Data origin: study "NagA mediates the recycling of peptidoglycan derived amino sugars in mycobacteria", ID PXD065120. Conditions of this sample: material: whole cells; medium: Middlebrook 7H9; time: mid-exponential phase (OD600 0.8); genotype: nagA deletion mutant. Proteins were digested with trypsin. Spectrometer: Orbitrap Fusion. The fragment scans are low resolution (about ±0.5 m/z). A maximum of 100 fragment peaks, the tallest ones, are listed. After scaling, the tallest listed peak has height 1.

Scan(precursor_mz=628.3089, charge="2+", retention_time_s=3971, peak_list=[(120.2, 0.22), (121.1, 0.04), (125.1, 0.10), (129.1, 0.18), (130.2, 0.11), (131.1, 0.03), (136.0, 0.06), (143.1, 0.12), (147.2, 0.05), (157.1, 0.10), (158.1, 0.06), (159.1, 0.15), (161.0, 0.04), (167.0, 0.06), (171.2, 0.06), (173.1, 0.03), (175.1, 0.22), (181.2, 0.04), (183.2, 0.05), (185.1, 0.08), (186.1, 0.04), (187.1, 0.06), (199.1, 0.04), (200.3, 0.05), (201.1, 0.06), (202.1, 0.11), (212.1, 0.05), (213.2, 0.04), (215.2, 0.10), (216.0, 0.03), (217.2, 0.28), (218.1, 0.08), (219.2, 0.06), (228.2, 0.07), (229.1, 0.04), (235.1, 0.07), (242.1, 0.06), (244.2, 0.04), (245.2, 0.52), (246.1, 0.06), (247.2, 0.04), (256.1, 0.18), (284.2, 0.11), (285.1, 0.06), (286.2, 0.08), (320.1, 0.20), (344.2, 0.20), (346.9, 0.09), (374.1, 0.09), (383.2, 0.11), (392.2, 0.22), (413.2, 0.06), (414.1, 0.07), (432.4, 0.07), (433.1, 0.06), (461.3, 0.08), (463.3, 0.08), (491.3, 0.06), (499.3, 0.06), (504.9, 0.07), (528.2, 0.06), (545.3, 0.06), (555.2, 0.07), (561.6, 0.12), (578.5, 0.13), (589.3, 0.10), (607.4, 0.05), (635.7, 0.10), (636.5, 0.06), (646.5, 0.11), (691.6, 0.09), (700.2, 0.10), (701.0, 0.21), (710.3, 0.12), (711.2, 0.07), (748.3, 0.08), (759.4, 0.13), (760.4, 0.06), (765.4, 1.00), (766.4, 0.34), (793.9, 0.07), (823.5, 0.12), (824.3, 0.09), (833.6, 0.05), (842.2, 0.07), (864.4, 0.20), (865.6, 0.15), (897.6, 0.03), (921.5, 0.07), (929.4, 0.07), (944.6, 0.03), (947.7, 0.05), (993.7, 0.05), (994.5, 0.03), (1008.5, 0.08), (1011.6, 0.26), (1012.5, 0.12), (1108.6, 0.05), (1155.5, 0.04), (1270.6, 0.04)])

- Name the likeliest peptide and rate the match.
  - FPFVPSNYER - 0.99

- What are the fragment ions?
  136.0 [Imm-Y] | 157.1 [y1-H2O] | 175.1 [y1] | 217.2 [a2] | 245.2 [b2] | 286.2 [y2-H2O] | 374.1 [b3-H2O] | 383.2 [y6 2+] | 392.2 [b3] | 463.3 [a4] | 491.3 [b4] | 748.3 [y6-NH3] | 765.4 [y6] | 766.4 [y6 iso1] | 864.4 [y7] | 1011.6 [y8] | 1012.5 [y8 iso1] | 1108.6 [y9]

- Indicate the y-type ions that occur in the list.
  y1, y6, y7, y8 and y9.

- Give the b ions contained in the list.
  b2, b3 and b4.

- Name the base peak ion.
  The ion y6 gives the peak at m/z 765.4; it corresponds to the last 6 residues (PSNYER), charge 1+.

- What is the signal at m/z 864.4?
  The annotation at m/z 864.4 is y7, which stands for the last 7 residues (VPSNYER), charge 1+.